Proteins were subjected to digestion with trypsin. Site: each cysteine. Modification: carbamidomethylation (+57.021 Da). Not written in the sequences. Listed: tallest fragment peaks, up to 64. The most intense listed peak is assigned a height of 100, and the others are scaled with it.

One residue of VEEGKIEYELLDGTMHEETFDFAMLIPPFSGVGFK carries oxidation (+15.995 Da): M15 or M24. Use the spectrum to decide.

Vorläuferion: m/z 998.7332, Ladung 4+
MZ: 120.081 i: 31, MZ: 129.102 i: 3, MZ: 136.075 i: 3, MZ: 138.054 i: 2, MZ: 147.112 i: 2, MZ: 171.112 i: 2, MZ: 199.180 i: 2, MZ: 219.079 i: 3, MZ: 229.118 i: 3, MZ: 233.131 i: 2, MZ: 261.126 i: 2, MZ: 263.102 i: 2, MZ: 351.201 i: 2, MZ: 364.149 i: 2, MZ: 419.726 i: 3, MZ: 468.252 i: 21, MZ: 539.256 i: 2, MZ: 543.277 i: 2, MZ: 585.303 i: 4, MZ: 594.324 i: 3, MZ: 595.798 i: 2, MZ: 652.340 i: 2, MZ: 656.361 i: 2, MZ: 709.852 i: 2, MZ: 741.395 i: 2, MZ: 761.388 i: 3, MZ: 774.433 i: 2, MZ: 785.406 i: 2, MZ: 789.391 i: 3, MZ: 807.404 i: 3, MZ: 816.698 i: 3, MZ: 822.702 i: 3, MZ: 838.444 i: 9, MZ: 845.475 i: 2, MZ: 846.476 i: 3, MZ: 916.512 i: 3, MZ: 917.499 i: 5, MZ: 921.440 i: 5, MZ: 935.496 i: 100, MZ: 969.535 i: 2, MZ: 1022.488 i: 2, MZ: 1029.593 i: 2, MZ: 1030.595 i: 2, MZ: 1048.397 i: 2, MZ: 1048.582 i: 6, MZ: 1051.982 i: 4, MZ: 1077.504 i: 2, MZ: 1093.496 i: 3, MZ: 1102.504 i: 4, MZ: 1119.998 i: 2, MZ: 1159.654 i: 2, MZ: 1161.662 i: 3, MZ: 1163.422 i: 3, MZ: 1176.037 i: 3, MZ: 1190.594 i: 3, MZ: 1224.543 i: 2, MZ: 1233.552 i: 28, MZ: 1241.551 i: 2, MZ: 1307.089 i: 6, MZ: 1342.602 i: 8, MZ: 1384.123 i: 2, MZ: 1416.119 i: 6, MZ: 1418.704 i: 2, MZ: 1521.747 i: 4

The signal assigned to b21 2+ at 1233.552, b22 2+ at 1307.089 and b23 2+ at 1342.602 is compatible with M24 and not with M15. Localized to M24: VEEGKIEYELLDGTMHEETFDFAM[+15.9949]LIPPFSGVGFK.

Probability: 99%
Assigned peaks: 120.081: immonium F; 129.102: y1-H2O; 136.075: immonium Y; 147.112: y1; 219.079: internal AM[+15.9949]; 229.118: b2; 233.131: internal M[+15.9949]L-CO; 261.126: internal M[+15.9949]L; 263.102: internal FD; 351.201: y3; 364.149: internal TFD; 419.726: y8 2+; 468.252: y9 2+; 539.256: b9 2+; 543.277: b5; 585.303: internal PPFSGV; 594.324: y6; 595.798: b10 2+; 652.340: b11 2+; 656.361: b6; 709.852: b12 2+; 741.395: y7; 785.406: b7; 822.702: b21 3+; 838.444: y8; 935.496: y9; 1048.582: y10; 1051.982: b18 2+; 1077.504: b9; 1093.496: b19-H2O 2+; 1102.504: b19 2+; 1161.662: y11; 1176.037: b20 2+; 1190.594: b10; 1224.543: b21-H2O 2+; 1233.552: b21 2+; 1307.089: b22 2+; 1342.602: b23 2+; 1416.119: b24 2+; 1418.704: b12